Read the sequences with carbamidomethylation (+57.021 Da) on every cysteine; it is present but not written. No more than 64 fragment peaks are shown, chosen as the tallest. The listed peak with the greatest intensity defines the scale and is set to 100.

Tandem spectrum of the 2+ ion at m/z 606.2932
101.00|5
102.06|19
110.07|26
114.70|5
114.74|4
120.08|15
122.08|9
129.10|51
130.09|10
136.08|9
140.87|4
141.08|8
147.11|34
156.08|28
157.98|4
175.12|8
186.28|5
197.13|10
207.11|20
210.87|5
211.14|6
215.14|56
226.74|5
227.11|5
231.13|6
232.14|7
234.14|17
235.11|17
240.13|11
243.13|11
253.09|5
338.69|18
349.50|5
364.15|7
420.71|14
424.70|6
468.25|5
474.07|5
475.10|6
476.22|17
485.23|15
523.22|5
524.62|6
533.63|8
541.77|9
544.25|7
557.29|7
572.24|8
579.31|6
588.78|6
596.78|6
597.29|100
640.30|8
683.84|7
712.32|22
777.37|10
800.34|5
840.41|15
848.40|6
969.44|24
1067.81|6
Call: ELEKDESFSK
Probability correct: 65%
Runners-up: EIEKDESFSK [35%]
The I/L forms fit the peaks equally well.
Measured neutral mass: 1210.572 Da
Assigned peaks, taking the likeliest candidate: 147.11 = y1, 234.14 = y2, 468.25 = y4, 597.29 = y5, 712.32 = y6, 840.41 = y7, 420.71 = y7^2, 969.44 = y8, 485.23 = y8^2, 541.77 = y9^2, 243.13 = b2, 129.10 = y1-H2O, 130.09 = y1-NH3, 476.22 = y8-H2O^2, 102.06 = a1, 215.14 = a2, 207.11 = int SF-CO, 235.11 = int SF, 364.15 = int ESF, 120.08 = F immonium

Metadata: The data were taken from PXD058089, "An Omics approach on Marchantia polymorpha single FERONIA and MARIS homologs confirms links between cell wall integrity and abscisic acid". Taxonomy: Marchantia polymorpha. Sample details: run type: fraction series; material: thallus with rhizoids; pooled conditions: Tak-1, Tak-2, Mpfer-1, Mpmri-1; extract: strong cation exchange fractionation; fraction: SCX fraction 6. Enzyme used for proteolysis: trypsin. Instrument: Q Exactive Plus, HCD.